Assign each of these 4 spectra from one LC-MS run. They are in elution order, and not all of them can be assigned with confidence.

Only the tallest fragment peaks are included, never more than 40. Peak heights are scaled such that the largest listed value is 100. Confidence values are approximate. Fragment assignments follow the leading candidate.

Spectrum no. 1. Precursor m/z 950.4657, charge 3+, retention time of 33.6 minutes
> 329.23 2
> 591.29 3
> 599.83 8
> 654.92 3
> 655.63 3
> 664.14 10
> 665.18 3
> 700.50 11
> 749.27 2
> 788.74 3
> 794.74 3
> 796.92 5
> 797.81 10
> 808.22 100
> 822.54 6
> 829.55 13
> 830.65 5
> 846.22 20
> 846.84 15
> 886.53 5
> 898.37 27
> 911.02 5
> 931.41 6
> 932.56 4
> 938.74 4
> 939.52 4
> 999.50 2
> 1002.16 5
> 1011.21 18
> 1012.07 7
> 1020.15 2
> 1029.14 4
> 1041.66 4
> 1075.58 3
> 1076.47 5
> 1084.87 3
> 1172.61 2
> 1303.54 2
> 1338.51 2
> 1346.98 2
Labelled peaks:
  664.14 y11 2+
  700.50 y6
  796.92 y13 2+
  808.22 y20 3+
  829.55 y7
  830.65 y7 isotope
  846.22 y21 3+
  1002.16 b17-H2O 2+
  1011.21 b17 2+
  1041.66 y9
  1075.58 b18 2+
  1338.51 b23 2+
Peptide matches:
  VVDDHVEVHARHEERPDEHGFIAR: 90%

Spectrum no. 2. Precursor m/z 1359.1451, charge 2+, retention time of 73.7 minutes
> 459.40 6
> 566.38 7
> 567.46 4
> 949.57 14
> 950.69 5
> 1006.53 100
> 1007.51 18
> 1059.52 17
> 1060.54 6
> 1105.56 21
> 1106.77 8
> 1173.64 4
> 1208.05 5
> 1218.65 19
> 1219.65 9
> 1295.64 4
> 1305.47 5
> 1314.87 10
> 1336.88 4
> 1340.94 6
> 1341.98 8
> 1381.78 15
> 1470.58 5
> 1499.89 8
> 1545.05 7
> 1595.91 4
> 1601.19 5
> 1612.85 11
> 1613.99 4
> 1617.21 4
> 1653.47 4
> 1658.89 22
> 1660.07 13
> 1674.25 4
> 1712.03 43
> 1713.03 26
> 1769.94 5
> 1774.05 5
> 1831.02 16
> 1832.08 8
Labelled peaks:
  459.40 y4
  949.57 y8
  950.69 y8 isotope
  1006.53 y9
  1007.51 y9 isotope
  1059.52 b10
  1060.54 b10 isotope
  1105.56 y10
  1173.64 b11
  1218.65 y11
  1219.65 y11 isotope
  1314.87 y23-H2O 2+
  1336.88 b12
  1381.78 y12
  1499.89 b13
  1545.05 y13
  1595.91 b14-NH3
  1612.85 b14
  1613.99 b14 isotope
  1658.89 y14
  1660.07 y14 isotope
  1712.03 b15
  1713.03 b15 isotope
  1774.05 y15
  1831.02 y16
  1832.08 y16 isotope
Peptide matches:
  AKVTGDEWGDNYYLVGPYTEQGVR: 90%

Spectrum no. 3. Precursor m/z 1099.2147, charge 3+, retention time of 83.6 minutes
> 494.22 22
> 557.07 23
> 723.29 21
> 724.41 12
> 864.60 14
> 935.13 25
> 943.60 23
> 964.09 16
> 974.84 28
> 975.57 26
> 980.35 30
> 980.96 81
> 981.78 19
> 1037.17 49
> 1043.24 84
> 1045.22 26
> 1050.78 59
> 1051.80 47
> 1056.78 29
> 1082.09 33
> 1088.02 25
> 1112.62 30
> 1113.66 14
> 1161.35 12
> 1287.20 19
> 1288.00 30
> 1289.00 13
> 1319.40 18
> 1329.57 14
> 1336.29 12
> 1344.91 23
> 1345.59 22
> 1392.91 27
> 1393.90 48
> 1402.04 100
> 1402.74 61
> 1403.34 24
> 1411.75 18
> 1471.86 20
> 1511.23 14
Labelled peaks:
  494.22 y4 or b4
  557.07 y9 2+
  723.29 b6
  724.41 b6 isotope
  935.13 y23 3+ or b23 3+
  964.09 b24 3+
  975.57 y8
  980.96 y24 3+
  1050.78 b26 3+
  1112.62 y9
  1113.66 y9 isotope
  1161.35 b19 2+
  1344.91 y22 2+
  1345.59 b22 2+
  1392.91 b23-H2O 2+ or y23-H2O 2+
  1402.04 y23 2+ or b23 2+
  1411.75 b12
  1511.23 b25 2+
Peptide matches:
  GIWHNDNKSFLVWVNEEDHLRVISMEK: 90%

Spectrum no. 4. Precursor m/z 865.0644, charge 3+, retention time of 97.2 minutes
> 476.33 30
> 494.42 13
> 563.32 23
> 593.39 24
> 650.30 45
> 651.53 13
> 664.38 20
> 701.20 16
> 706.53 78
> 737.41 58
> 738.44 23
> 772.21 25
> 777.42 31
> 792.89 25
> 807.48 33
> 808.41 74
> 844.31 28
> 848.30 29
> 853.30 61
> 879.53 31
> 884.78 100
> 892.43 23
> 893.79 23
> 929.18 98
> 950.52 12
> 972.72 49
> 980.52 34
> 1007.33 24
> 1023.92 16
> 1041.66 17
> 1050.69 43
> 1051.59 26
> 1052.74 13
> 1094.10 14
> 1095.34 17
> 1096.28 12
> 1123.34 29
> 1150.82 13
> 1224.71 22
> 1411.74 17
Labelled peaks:
  593.39 y5-NH3
  701.20 b11 2+
  706.53 y13 2+
  807.48 b13 2+
  980.52 y9
  1095.34 y19 2+
  1150.82 b20 2+
  1411.74 y13
Peptide matches:
  QKFC(cam)NSC(cam)WAFAVNGAIEGQMFK: 80%
  something unlisted: 20%

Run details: Cleavage enzyme: trypsin. Fragment tolerance: 0.5 m/z.